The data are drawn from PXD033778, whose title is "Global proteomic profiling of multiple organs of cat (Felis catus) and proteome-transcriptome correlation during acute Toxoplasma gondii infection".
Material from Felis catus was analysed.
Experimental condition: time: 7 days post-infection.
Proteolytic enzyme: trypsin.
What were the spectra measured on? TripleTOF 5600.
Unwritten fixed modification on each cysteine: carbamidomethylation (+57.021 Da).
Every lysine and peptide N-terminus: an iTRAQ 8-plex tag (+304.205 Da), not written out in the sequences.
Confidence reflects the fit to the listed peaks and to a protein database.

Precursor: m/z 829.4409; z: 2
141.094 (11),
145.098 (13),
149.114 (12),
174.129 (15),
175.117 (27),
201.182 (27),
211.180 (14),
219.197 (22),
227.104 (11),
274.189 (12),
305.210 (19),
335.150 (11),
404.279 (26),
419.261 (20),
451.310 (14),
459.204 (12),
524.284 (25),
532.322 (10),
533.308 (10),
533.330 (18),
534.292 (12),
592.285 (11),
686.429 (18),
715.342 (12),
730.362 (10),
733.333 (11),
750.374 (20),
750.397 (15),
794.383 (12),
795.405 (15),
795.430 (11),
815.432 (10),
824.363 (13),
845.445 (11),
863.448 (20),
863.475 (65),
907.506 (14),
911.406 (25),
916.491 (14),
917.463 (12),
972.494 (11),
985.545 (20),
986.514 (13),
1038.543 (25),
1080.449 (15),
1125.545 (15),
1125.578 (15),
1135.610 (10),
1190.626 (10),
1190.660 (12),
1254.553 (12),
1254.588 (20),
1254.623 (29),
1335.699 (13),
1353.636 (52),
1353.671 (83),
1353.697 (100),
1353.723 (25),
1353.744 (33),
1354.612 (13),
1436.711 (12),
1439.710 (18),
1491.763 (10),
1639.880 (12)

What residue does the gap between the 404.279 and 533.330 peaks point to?
Difference 129.051, in line with glutamate (E) (residue mass 129.043).

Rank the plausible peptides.
* VEFDLPEYSVR: 99%

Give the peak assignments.
ion	m/z
y1	175.117
y2	274.189
tag ion	305.210
b1	404.279
y4	524.284
b2	533.330
y6	750.374
b4	795.430
y7-H2O	845.445
y7	863.475
y9	1125.545
y10	1254.588

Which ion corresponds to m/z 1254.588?
m/z 1254.588 = y10; the last 10 residues (EFDLPEYSVR), charge 1+.